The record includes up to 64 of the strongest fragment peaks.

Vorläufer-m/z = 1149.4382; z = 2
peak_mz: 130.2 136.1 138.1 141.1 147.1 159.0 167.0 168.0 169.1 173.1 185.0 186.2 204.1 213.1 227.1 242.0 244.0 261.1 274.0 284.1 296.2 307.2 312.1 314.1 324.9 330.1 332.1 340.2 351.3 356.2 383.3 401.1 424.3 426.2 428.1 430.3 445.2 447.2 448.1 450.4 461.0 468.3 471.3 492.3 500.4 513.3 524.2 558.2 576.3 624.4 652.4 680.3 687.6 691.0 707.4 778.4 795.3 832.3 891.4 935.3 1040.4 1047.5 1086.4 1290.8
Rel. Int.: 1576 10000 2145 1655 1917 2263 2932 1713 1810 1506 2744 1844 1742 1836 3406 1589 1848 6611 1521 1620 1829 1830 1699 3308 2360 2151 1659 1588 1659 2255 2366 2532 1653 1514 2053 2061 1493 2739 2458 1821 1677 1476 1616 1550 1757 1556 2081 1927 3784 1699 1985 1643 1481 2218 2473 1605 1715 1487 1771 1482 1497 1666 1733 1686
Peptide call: SPESLS(+79.97)S(+79.97)PAM(+15.99)EDLAMEWGGK (0.85) or SPES(+79.97)LSS(+79.97)PAM(+15.99)EDLAMEWGGK (0.05)
The fragments leave the site open.
Modified residues: phosphorylation on S6, phosphorylation on S7 and oxidation on M10; Elemental formula: C90H142N22O40P2S2; Monoisotopic mass: 2296.8670 Da; Error: -2.3 ppm; Matched intensity: 28%; Cleavages seen: 11 of 19; Protein match: Microtubule-associated protein 1A (Map1a, Q9QYR6); Neutral mass: 2296.862 Da
Ions assigned (best match): 261.1 y(3); 576.3 y(5); 314.1 b(3); 167.0 b(2)-H2O; 185.0 b(2); 447.2 y(4); 401.1 b(4); 707.4 y(6); 159.0 immonium W; 147.1 y(1); 296.2 b(3)-H2O; 891.4 y(8); 204.1 y(2); 778.4 y(7)

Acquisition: The sample was obtained from Mus musculus. Spectrometer: Orbitrap Fusion Lumos. The fragment scans are low resolution (about ±0.5 m/z).